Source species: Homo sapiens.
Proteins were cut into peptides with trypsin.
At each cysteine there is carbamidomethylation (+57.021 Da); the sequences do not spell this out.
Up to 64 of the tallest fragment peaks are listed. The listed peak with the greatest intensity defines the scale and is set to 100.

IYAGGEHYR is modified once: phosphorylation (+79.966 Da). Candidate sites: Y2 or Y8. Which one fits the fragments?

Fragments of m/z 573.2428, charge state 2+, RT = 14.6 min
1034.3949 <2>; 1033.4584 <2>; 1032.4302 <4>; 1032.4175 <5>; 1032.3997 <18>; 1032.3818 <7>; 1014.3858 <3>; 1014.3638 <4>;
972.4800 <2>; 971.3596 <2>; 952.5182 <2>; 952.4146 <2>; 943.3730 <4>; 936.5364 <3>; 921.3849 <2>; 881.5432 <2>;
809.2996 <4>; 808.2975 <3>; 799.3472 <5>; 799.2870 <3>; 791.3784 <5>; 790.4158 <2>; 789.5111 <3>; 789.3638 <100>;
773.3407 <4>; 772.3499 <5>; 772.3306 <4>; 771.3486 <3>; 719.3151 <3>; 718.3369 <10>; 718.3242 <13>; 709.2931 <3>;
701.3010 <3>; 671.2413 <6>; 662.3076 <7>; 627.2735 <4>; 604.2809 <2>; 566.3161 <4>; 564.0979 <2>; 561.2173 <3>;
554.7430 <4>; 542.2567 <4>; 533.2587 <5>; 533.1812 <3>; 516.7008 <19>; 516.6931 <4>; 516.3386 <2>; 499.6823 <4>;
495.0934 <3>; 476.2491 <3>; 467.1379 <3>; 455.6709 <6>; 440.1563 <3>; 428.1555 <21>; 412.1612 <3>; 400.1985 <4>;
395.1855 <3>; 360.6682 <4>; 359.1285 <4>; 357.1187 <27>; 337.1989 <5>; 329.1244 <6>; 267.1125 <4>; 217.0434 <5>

Putting the modification on Y2 matches b2 at 357.1187, b3 at 428.1555 and y7 at 789.3638; putting it on Y8 does not. The location is Y2: IY(ph)AGGEHYR.

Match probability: 0.99
Assignments:
604.2809  y4
718.3242  y6
789.3638  y7
395.1855  y7 2+
1032.3997  y8
516.7008  y8 2+
357.1187  b2
428.1555  b3
671.2413  b6
808.2975  b7
971.3596  b8
701.3010  y6-NH3
771.3486  y7-H2O
772.3306  y7-NH3
1014.3858  y8-H2O
329.1244  a2
943.3730  a8